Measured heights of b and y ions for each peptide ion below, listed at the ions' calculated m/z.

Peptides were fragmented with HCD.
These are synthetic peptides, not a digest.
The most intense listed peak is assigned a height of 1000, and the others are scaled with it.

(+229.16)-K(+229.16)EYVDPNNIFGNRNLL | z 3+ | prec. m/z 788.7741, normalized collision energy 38
-----
294.218 30 = b1^2
358.739 210 = b2^2
440.271 190 = b3^2
489.805 80 = b4^2
515.330 10 = y4
547.318 1000 = b5^2
587.428 30 = b1
595.845 30 = b6^2
629.373 10 = y5
652.866 90 = b7^2
686.394 80 = y6
709.888 120 = b8^2
716.471 30 = b2
766.430 20 = b9^2
833.463 150 = y7
879.534 30 = b3
946.547 40 = y8
978.602 20 = b4
1060.590 30 = y9
1093.629 70 = b5
1174.633 20 = y10
1271.686 170 = y11
-----

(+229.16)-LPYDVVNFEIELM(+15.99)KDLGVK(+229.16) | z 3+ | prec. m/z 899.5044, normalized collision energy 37
-----
343.254 730 = b1
376.276 800 = y1
444.789 80 = y6^2
475.344 220 = y2
532.366 760 = y3
603.370 90 = b3
645.450 710 = y4
718.397 1000 = b4
760.477 660 = y5
817.466 860 = b5
888.572 360 = y6
916.534 570 = b6
1030.577 590 = b7
1035.607 50 = y7
1177.646 140 = b8
1306.688 320 = b9
1419.772 80 = b10
1548.815 90 = b11
-----

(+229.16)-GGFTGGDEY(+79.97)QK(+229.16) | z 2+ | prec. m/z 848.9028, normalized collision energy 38
-----
287.192 290 = b1
344.213 350 = b2
376.276 780 = y1
491.282 460 = b3
504.334 290 = y2
592.329 330 = b4
649.351 240 = b5
706.372 150 = b6
747.364 210 = y3
821.399 1000 = b7
876.407 260 = y4
950.442 270 = b8
991.434 50 = y5
1048.455 100 = y6
1105.476 210 = y7
1193.471 160 = b9
1206.524 140 = y8
1321.530 140 = b10
-----

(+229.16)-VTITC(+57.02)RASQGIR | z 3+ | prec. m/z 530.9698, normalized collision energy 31
-----
175.119 750 = y1
288.203 36 = y2
329.239 143 = b1
345.224 71 = y3
394.230 60 = y7^2
430.286 190 = b2
473.283 83 = y4
474.246 48 = y8^2
480.779 226 = b6^2
516.297 762 = b7^2
543.370 345 = b3
559.813 83 = b8^2
560.315 322 = y5
581.311 83 = y10^2
623.842 155 = b9^2
631.352 464 = y6
631.835 440 = y11^2
652.353 1000 = b10^2
708.895 845 = b11^2
804.449 60 = b5
-----

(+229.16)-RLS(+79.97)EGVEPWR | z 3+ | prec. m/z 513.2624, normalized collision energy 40
-----
175.119 830 = y1
193.639 450 = b1^2
229.629 90 = y3^2
250.181 70 = b2^2
361.198 90 = y2
386.271 100 = b1
426.713 50 = b5^2
458.251 1000 = y3
476.247 60 = b6^2
587.294 270 = y4
686.362 100 = y5
743.383 250 = y6
872.426 110 = y7
-----

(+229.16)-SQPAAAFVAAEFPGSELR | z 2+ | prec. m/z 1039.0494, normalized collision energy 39
-----
175.119 290 = y1
288.203 410 = y2
317.202 730 = b1
445.261 1000 = b2
504.278 30 = y4
542.314 60 = b3
561.299 50 = y5
613.351 280 = b4
658.352 320 = y6
684.388 310 = b5
755.425 350 = b6
805.420 440 = y7
902.493 260 = b7
934.463 60 = y8
1001.562 170 = b8
1005.500 100 = y9
1072.599 100 = b9
1076.537 230 = y10
1143.636 70 = b10
1175.605 160 = y11
1272.679 100 = b11
1322.674 160 = y12
1393.711 160 = y13
1419.747 50 = b12
1464.748 110 = y14
1535.785 60 = y15
1632.838 390 = y16
1760.897 30 = y17
1902.980 10 = b17
-----

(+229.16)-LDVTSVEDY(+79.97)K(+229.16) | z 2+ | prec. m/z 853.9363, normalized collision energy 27
-----
343.254 370 = b1
376.276 210 = y1
458.281 1000 = b2
557.350 480 = b3
619.305 940 = y2
658.397 320 = b4
734.332 210 = y3
745.429 190 = b5
844.498 230 = b6
863.375 180 = y4
962.443 160 = y5
973.540 170 = b7
1049.475 270 = y6
1088.567 670 = b8
1150.523 330 = y7
1249.591 350 = y8
1364.618 180 = y9
-----

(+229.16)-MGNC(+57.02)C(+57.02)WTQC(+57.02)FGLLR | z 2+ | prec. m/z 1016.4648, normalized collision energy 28
-----
175.119 940 = y1
288.203 120 = y2
361.211 1000 = b1
401.287 100 = y3
418.232 300 = b2
458.309 270 = y4
532.275 320 = b3
605.377 240 = y5
692.306 290 = b4
765.408 230 = y6
852.336 310 = b5
893.466 230 = y7
1038.416 420 = b6
1139.463 280 = b7
1180.593 230 = y9
1267.522 340 = b8
1340.624 220 = y10
1427.553 140 = b9
1500.654 140 = y11
1574.621 120 = b10
1614.697 110 = y12
1631.642 100 = b11
1671.719 300 = y13
1744.727 90 = b12
1857.811 160 = b13
-----

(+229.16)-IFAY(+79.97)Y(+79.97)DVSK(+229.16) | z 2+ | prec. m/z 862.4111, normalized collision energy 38
-----
343.254 1000 = b1
376.276 510 = y1
463.308 500 = y2
490.323 540 = b2
561.360 310 = b3
562.376 550 = y3
677.403 120 = y4
691.288 10 = y8^2
804.389 160 = b4
920.433 90 = y5
1047.419 40 = b5
1162.446 160 = b6
1163.462 120 = y6
1234.500 70 = y7
1261.515 60 = b7
1381.568 120 = y8
-----

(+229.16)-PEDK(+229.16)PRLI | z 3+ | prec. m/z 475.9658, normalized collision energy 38
-----
132.102 70 = y1
245.186 60 = y2
428.303 1000 = y5^2
456.266 140 = b2
464.779 790 = b4^2
485.816 70 = y6^2
498.340 180 = y4
513.305 60 = b5^2
550.337 60 = y7^2
571.292 810 = b3
-----